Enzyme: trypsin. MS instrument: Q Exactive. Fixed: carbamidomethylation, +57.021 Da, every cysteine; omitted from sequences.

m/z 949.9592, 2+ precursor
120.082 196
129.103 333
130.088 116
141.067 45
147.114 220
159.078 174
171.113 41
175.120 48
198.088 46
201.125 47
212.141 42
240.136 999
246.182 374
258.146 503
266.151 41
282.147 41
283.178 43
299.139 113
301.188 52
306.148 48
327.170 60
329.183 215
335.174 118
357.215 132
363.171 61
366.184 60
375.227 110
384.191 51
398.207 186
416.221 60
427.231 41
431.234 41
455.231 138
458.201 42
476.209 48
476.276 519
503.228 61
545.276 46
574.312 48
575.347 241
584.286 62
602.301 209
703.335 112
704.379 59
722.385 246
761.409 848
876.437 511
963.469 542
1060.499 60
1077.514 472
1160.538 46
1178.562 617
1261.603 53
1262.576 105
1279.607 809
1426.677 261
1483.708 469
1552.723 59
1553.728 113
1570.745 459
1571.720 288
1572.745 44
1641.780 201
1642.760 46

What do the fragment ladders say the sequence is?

The 2+ precursor ion, m/z 949.9592, has neutral mass 1897.904 Da.

Starting from water plus a proton (19.018), the y series reads from the C-terminus:
y1 147.114: +128.096 = K
y2 246.182: +99.068 = V
y3 375.227: +129.045 = E
y4 476.276: +101.049 = T
y5 575.347: +99.071 = V
y6 704.379: +129.032 = E
y7 761.409: +57.030 = G
y8 876.437: +115.028 = D
y9 963.469: +87.032 = S
y10 1077.514: +114.045 = N
y11 1178.562: +101.048 = T
y 1570.745: +392.183 = residues left unassigned
y 1641.780: +71.035 = A
Gap between the last y ion and the whole peptide (MH+): 257.13 = a gap (could be A + W, or E + K, or R + T, in either order)

From the N-terminus, the b series, with one proton (1.007) as its origin:
b2 159.078: +158.071 = a gap (could be A + S, or G + T, in either order)
b3 258.146: +99.068 = V
b4 329.183: +71.037 = A

So far the sequence reads [gap 158.071]VA[gap 392.183]TNSDGEVTEVK, with masses in place of the unread parts.

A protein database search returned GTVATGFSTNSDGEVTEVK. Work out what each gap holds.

- GT: calculated 158.069, observed 158.071
- TGFS: calculated 392.170, observed 392.183
Total: 1897.891 Da calculated, 1897.904 Da from the precursor.

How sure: confident
Peak labels:
147.114: y1 +K
246.182: y2 +V
375.227: y3 +E
476.276: y4 +T
575.347: y5 +V
704.379: y6 +E
761.409: y7 +G
876.437: y8 +D
963.469: y9 +S
1077.514: y10 +N
1178.562: y11 +T
1570.745: y15
1641.780: y16 +A
159.078: b2 +GT
258.146: b3 +V
329.183: b4 +A
129.103: y1-H2O
130.088: y1-NH3
357.215: y3-H2O
1060.499: y10-NH3
1160.538: y11-H2O
1552.723: y15-H2O
1553.728: y15-NH3
141.067: b2-H2O
240.136: b3-H2O
703.335: b8-H2O
301.188: a4
171.113: internal VA
201.125: internal TV
306.148: internal TGF
120.082: F immonium